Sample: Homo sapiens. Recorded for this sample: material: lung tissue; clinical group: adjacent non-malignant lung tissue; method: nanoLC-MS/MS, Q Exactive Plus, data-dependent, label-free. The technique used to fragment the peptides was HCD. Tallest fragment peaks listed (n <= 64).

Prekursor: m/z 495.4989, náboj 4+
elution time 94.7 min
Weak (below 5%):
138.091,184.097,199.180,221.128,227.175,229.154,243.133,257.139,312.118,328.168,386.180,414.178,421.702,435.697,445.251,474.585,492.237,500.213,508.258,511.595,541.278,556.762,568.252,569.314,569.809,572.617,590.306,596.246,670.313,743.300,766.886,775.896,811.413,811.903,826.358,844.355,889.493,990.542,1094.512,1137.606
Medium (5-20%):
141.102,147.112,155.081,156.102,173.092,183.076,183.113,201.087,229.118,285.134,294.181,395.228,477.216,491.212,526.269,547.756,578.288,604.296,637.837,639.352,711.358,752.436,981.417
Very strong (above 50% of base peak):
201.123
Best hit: DLEAEFHFTHLIMTFK
ID confidence: 0.99
Next best: none
Mods: none; Molecular formula: C93H135N21O25S; Monoisotopic mass: 1977.9659 Da; Precursor mass error: +0.3 ppm; Explained intensity: 65%; Order not shown by the fragments: D1-L2
Annotation: 147.112 y1, 173.092 int(EA-CO), 183.076 int(EA-H2O), 199.180 int(LI-CO), 201.087 int(EA), 201.123 a2, 227.175 int(LI), 229.118 b2, 243.133 int(LE), 257.139 int(FH-CO), 285.134 int(FH), 294.181 y2, 386.180 int(HFT), 395.228 y3, 414.178 int(EFH), 445.251 y7(2+), 474.585 y11(3+), 508.258 y4-H2O, 526.269 y4, 541.278 y13(3+), 569.314 y9(2+), 637.837 y10(2+), 639.352 y5, 752.436 y6, 766.886 y12-H2O(2+), 775.896 y12(2+), 811.413 y13(2+), 889.493 y7, 990.542 y8, 1137.606 y9